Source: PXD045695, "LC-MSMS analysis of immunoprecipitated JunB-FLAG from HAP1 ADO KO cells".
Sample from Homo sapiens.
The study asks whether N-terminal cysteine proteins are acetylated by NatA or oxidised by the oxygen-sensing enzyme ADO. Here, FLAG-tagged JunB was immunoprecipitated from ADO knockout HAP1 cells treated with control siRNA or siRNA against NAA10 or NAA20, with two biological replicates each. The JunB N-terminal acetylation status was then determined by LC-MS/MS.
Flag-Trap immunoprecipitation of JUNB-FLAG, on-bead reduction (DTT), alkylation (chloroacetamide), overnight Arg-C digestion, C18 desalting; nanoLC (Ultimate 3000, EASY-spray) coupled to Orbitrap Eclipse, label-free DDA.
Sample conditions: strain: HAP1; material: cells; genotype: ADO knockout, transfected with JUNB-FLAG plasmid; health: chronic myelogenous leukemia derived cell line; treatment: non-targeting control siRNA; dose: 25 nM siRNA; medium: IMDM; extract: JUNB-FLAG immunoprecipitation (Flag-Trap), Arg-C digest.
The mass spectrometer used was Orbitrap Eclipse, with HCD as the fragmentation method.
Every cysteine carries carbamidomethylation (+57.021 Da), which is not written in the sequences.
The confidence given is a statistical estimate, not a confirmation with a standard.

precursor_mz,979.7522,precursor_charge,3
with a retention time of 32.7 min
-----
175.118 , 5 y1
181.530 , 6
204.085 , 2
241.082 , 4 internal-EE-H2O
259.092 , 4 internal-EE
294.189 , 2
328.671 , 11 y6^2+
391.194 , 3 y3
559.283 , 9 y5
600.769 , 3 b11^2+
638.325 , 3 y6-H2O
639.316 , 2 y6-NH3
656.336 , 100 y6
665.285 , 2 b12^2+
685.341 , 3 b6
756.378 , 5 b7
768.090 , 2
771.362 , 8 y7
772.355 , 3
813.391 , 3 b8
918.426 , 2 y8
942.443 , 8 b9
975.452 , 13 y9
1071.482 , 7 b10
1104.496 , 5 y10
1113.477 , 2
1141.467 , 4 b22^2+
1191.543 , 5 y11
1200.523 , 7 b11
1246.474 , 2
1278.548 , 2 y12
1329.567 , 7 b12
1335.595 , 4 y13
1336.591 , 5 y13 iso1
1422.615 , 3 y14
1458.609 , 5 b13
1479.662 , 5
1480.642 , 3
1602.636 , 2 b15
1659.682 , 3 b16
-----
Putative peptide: GPPRNYAGEEEEEGSGSSEGFDPPATDR, 99%
Mods: none
Chemical formula: C121H177N35O51
Monoisotopic mass: 2936.2333 Da
Bond coverage: 20 of 27
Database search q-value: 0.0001
Protein's organism: Homo sapiens
Precursor neutral mass: 2936.235 Da
Residues the ladder does not order: G1-Y6, P24-A25, T26-D27